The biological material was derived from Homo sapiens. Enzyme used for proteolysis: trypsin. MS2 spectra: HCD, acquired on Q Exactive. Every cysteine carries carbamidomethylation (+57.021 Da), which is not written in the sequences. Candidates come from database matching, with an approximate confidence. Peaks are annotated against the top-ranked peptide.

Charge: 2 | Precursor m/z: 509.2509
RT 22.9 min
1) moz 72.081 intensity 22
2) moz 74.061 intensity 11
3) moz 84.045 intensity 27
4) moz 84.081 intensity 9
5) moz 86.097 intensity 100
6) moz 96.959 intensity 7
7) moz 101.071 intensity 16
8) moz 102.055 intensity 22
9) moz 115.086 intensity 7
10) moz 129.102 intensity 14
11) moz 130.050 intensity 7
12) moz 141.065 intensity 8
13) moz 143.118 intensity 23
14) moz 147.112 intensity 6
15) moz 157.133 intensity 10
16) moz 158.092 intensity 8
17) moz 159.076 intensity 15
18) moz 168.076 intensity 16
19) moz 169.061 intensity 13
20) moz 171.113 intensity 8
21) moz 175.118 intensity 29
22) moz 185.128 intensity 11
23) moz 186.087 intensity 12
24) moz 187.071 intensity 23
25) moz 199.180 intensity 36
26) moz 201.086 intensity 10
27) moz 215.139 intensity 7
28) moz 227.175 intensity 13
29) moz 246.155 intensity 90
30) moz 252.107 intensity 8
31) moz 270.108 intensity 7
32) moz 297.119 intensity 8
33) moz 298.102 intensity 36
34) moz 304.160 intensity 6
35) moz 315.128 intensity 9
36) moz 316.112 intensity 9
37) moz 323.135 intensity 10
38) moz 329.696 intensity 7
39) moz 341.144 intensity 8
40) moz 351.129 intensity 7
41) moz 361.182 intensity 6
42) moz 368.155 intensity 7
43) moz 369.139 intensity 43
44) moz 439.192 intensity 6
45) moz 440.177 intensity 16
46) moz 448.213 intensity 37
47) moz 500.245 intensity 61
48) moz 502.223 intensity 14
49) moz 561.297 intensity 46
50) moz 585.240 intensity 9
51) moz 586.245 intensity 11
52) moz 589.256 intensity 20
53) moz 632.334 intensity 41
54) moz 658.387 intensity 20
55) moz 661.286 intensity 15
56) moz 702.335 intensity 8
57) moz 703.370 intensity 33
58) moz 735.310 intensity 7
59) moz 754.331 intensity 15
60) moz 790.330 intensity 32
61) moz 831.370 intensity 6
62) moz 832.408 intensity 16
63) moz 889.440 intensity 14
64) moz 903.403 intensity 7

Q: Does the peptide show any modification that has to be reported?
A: No, none.

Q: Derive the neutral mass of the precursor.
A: With 1.00728 as the proton mass, (m/z − 1.00728) × 2 = 1016.487 Da.

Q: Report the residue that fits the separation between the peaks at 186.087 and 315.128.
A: The distance between the peaks is 129.041, which fits the residue mass of glutamate (E), 129.043.

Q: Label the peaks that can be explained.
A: {"y1 +R": 175.118, "y2 +A": 246.155, "y3 +D": 361.182, "y4 +S": 448.213, "y5 +L": 561.297, "y6 +A": 632.334, "y7 +A": 703.370, "y8 +E": 832.408, "y9 +G": 889.440, "b2 +QG": 186.087, "b3 +E": 315.128, "b2-H2O": 168.076, "b2-NH3": 169.061, "b3-H2O": 297.119, "b3-NH3": 298.102, "b4-H2O": 368.155, "b4-NH3": 369.139, "b5-H2O": 439.192, "b5-NH3": 440.177, "b8-H2O": 754.331, "a1": 101.071, "a2": 158.092, "parent-H2O++": 500.245, "int. AL-CO": 157.133, "int. GE-CO": 159.076, "int. AL": 185.128, "int. GE": 187.071, "int. EA": 201.086, "Imm-E-H2O": 84.045, "Imm-L/I": 86.097, "Imm-E": 102.055}

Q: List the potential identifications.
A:
* QGEAALSDAR | 99%

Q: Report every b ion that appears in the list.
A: b2 and b3.

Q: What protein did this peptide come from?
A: Keratin, type II cuticular Hb3 (KRT83, P78385), residues 361 to 370 (shared; other genes: 4).